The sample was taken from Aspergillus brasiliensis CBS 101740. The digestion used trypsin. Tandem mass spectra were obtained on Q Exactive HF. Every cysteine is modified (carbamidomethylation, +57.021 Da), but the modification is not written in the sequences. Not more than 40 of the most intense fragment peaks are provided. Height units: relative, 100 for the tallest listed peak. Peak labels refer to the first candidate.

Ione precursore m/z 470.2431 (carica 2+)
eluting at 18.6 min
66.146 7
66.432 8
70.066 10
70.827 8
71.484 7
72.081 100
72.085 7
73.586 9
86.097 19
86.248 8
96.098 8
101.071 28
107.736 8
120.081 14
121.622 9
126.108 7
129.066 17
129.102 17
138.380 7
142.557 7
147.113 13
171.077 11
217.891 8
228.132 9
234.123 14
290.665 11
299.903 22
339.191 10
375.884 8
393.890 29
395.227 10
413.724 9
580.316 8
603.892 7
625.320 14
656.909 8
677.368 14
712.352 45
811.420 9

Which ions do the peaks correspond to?
72.081,immonium V
712.352,y6
101.071,a2
129.066,b2
129.102,y1-H2O
120.081,immonium F
625.320,y5
147.113,y1
395.227,y3
811.420,y7
228.132,b3

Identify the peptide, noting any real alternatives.
GAVSTETFK (0.99)